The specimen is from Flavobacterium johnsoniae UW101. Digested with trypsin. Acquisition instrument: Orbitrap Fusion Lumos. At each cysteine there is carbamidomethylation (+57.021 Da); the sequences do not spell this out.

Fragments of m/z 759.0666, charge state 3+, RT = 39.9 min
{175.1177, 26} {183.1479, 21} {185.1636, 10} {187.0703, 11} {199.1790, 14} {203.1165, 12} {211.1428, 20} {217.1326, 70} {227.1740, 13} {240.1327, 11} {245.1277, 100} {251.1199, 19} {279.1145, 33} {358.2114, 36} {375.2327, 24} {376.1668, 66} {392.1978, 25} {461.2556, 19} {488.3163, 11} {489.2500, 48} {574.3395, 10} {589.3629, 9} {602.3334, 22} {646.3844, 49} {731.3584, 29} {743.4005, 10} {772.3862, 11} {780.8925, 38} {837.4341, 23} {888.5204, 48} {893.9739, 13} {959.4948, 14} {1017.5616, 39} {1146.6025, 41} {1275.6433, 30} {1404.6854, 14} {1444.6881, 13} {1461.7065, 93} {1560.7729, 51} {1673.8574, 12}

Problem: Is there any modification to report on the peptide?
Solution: No, nothing to report.

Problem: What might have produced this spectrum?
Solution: IPFMLIVGEEEEKNGTISIR (0.99)

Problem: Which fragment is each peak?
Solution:
175.1177	y1
183.1479	a2
187.0703	internal-GE
199.1790	internal-LI-CO
211.1428	b2
217.1326	internal-PF-CO
227.1740	internal-LI
245.1277	internal-PF
251.1199	internal-FM-CO
279.1145	internal-FM
358.2114	b3
375.2327	y3
376.1668	internal-PFM
392.1978	internal-FML
461.2556	a4
488.3163	y4
489.2500	b4
574.3395	a5
589.3629	y5
602.3334	b5
646.3844	y6
731.3584	y13(2+)
743.4005	y7-NH3
780.8925	y14(2+)
837.4341	y15(2+)
888.5204	y8
893.9739	y16(2+)
959.4948	y17(2+)
1017.5616	y9
1146.6025	y10
1275.6433	y11
1404.6854	y12
1444.6881	y13-NH3
1461.7065	y13
1560.7729	y14
1673.8574	y15

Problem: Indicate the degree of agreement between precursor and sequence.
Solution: Theoretical m/z 759.0716; mass error -6.6 ppm.